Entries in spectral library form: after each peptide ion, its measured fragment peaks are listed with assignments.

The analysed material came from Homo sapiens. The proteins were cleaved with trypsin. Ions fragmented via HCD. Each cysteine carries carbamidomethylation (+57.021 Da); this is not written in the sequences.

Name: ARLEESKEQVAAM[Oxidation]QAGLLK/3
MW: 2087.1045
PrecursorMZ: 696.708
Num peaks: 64
129.10 36 y1-H2O
130.09 15 y1-NH3
147.11 30 y1
187.14 13 y3²⁺
195.11 9
211.12 11 b2-NH3
215.14 15
240.10 8
260.20 23 y2
397.21 8
430.30 13 y4
463.24 41 b8-H2O²⁺
470.27 25 b4
472.25 16 b8²⁺
480.76 9
501.34 13 y5
516.28 5
518.76 5
527.27 10 b9-H2O²⁺
527.76 13 b9-NH3²⁺
536.28 30 b9²⁺
563.30 12
571.81 47
576.80 15 b10-H2O²⁺
585.81 32 b10²⁺
589.85 12
591.81 36
598.82 9
599.31 49 b5
607.33 14
621.33 16 b11²⁺
629.40 10 y6
642.85 8
656.84 9 b12²⁺
668.33 14 b6-H2O
675.37 100 precursor-CH4SO³⁺
685.36 15
686.35 42 b6
691.03 11 precursor-NH3³⁺
698.36 13
703.37 35
712.43 18 y7-CH4SO
776.43 19 y7
783.47 38 y8-CH4SO
784.46 5
794.39 11 b14²⁺
814.44 32 b7
826.42 5
826.92 11
847.47 36 y8
854.51 54 y9-CH4SO
858.42 9 b16²⁺
858.92 14 b16²⁺ isotope
914.96 9 b17²⁺
915.48 15 a8
918.51 67 y9
925.47 12 b8-H2O
943.48 21 b8
953.59 16
954.57 5
966.53 5
1017.57 24 y10
1071.54 10 b9
1182.61 14
Probability: 0.99